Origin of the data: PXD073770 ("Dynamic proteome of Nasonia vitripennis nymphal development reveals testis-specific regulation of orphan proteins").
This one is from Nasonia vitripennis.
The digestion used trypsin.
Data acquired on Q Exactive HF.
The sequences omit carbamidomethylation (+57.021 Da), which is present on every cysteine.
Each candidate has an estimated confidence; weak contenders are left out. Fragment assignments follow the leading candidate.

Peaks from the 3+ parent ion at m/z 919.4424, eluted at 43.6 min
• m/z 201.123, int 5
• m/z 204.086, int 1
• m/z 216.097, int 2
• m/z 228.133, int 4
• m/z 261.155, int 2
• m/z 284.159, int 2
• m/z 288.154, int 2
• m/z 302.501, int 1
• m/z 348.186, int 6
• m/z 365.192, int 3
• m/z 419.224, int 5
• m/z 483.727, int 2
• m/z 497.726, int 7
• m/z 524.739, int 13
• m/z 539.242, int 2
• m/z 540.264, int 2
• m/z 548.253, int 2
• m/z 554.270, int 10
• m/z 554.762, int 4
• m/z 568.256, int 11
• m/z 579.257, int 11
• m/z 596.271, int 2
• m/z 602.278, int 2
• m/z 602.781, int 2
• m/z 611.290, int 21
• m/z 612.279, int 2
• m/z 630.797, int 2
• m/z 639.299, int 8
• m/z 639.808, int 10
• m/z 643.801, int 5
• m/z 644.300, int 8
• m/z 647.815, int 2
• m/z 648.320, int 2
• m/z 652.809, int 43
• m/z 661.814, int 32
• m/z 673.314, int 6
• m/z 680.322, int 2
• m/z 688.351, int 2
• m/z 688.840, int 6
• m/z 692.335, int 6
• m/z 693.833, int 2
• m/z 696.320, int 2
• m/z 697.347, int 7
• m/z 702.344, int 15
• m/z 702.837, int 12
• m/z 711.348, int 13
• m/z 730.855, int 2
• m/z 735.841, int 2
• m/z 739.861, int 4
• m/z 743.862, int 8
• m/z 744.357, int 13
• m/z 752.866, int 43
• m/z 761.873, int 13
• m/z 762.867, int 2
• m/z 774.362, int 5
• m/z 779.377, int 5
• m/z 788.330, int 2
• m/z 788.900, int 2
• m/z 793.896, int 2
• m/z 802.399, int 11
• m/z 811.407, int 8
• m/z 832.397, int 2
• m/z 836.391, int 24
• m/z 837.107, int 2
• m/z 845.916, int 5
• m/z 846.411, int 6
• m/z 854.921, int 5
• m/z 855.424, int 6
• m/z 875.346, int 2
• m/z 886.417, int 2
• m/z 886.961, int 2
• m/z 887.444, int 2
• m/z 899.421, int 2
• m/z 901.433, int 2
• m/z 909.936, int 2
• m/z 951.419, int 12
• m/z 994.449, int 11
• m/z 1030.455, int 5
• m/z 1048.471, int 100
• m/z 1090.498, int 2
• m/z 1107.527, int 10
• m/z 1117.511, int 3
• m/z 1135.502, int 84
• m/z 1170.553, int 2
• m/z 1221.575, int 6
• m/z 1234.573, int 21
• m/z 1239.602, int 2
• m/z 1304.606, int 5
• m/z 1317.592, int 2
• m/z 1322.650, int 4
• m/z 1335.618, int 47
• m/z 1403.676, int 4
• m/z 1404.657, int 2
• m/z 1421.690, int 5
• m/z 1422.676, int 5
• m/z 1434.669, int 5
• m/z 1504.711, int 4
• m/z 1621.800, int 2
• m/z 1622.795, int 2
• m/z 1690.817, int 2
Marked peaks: y3 +GGK 261.155, y4 +S 348.186, y5 +A 419.224, y6 +C 579.257, y7 +L 692.335, y8 +S 779.377, y9 +G 836.391, y10 +D 951.419, y11 +P 1048.471, y11^2+ 524.739, y12 +S 1135.502, y12^2+ 568.256, y13 +V 1234.573, y14 +T 1335.618, b2 +IN 228.133, b3 +H 365.192, b6 +NGH 673.314, b7 +T 774.362, b9 +GY 994.449, b9^2+ 497.726, b10 +L 1107.527, b10^2+ 554.270, b11 +N 1221.575, b11^2+ 611.290, b12^2+ +T 661.814, b13 +V 1421.690, b13^2+ 711.348, b14^2+ +T 761.873, b15 +V 1621.800, b15^2+ 811.407, b16^2+ +S 854.921, y11-H2O 1030.455, b10-NH3 1090.498, b11-NH3^2+ 602.781, b12-H2O 1304.606, b12-H2O^2+ 652.809, b13-H2O 1403.676, b13-NH3 1404.657, b13-H2O^2+ 702.344, b13-NH3^2+ 702.837, b14-H2O^2+ 752.866, b15-H2O^2+ 802.399, b16-H2O 1690.817, b16-H2O^2+ 845.916, b16-NH3^2+ 846.411, internal-TV 201.123, internal-NT 216.097, internal-VSP 284.159, internal-TVS 288.154, b16^2+ 13C 855.424, b15 13C 1622.795
Peptide call: INHNGHTGYLNTVTVSPDGSLCASGGK
Chance of being right: 99%
Alternative assignments: none
Theoretical neutral mass: 2755.2984 Da | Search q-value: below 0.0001 | Order taken from the database: I1-N2, N4-H6, G8-Y9, G25-K27